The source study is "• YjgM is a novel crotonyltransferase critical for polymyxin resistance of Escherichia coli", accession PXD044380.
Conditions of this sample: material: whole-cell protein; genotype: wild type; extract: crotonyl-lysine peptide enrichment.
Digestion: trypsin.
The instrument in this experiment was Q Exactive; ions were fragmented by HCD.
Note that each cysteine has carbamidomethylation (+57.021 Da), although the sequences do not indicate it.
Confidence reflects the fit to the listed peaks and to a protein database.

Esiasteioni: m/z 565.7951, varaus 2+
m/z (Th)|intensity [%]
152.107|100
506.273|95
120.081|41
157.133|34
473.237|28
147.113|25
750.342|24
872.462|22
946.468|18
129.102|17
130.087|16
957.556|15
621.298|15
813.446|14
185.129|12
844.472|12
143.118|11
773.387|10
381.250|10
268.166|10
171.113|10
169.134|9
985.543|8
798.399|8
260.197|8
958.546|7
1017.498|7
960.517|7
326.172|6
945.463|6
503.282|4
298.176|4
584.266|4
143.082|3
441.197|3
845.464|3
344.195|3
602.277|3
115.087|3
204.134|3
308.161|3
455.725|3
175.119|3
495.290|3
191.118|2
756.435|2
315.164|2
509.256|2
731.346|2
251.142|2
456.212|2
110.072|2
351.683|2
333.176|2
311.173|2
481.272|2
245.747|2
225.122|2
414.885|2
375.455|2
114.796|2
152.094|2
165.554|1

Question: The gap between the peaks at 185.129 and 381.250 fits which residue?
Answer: Between the peaks lies a gap of 196.121, matching lysine (K) with crotonylation, for which the residue mass is 196.121.

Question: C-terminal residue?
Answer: That is arginine (R).

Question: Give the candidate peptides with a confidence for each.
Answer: LAK[+68.0262]EDPSFR, very strong

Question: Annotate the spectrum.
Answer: [(175.119, "y1"), (506.273, "y4"), (621.298, "y5"), (750.342, "y6"), (946.468, "y7"), (1017.498, "y8"), (509.256, "y8²⁺"), (185.129, "b2"), (381.250, "b3"), (157.133, "a2"), (441.197, "K[+68.0262]ED internal"), (120.081, "immonium F")]